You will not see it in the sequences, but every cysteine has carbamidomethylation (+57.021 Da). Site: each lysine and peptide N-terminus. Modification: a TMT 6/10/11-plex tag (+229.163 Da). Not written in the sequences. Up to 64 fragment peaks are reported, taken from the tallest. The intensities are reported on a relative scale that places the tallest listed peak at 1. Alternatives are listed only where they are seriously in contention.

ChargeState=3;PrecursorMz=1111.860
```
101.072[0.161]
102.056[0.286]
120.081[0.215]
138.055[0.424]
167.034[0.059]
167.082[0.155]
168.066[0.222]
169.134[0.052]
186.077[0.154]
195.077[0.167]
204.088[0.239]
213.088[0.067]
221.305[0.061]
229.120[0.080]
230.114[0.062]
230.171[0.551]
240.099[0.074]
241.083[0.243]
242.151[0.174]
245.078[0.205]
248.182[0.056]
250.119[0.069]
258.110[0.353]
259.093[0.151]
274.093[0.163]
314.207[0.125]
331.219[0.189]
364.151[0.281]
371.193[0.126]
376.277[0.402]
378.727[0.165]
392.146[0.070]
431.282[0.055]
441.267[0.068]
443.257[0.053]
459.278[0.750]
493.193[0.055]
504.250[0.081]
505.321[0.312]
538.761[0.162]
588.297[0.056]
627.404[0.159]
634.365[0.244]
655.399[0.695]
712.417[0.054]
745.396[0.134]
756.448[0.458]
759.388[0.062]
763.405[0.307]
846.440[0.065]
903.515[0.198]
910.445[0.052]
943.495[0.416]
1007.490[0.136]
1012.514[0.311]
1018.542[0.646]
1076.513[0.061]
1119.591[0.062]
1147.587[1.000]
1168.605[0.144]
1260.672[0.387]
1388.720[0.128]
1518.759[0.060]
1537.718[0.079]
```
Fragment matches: 376.277 -> y1 +K; 505.321 -> y2 +E; 634.365 -> y3 +E; 763.405 -> y4 +E; 910.445 -> y5 +M[Oxidation]; 1007.490 -> y6 +P; 504.250 -> y6++; 331.219 -> b1 +T; 459.278 -> b2 +Q; 655.399 -> b4 +PV; 756.448 -> b5 +T; 903.515 -> b6 +F; 1018.542 -> b7 +D; 1147.587 -> b8 +E; 1260.672 -> b9 +I; 1388.720 -> b10 +Q; 745.396 -> y4-H2O; 846.440 -> y5-CH4SO; 943.495 -> y6-CH4SO; 1076.513 -> y7-H3PO4; 538.761 -> y7-H3PO4++; 588.297 -> y8-H3PO4++; 441.267 -> b2-H2O; 431.282 -> a2; 627.404 -> a4; 1119.591 -> a8; 229.120 -> int. EV; 230.114 -> int. QE-CO; 240.099 -> int. QE-H2O; 241.083 -> int. EE-H2O; 242.151 -> int. IQ; 245.078 -> int. DE; 258.110 -> int. QE; 259.093 -> int. EE; 364.151 -> int. TFD; 371.193 -> int. EIQ; 392.146 -> int. FDE; 493.193 -> int. TFDE; 101.072 -> immonium Q; 102.056 -> immonium E; 120.081 -> immonium F; 230.171 -> whole tag
Putative IDs:
1. TQPVTFDEIQEVEEEGVS[Phospho]PM[Oxidation]EEEK - 99%
Explained intensity: 78%; Bond coverage: 15 of 23; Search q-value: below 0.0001; Measured neutral mass: 3332.558 Da

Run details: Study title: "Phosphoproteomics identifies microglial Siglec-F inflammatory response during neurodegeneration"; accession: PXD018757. The sample is from Mus musculus. Sample conditions: method: TMT labelled, phosphopeptide enrichment, LC-MS/MS. Proteolytic enzyme: trypsin. MS/MS fragmentation: HCD.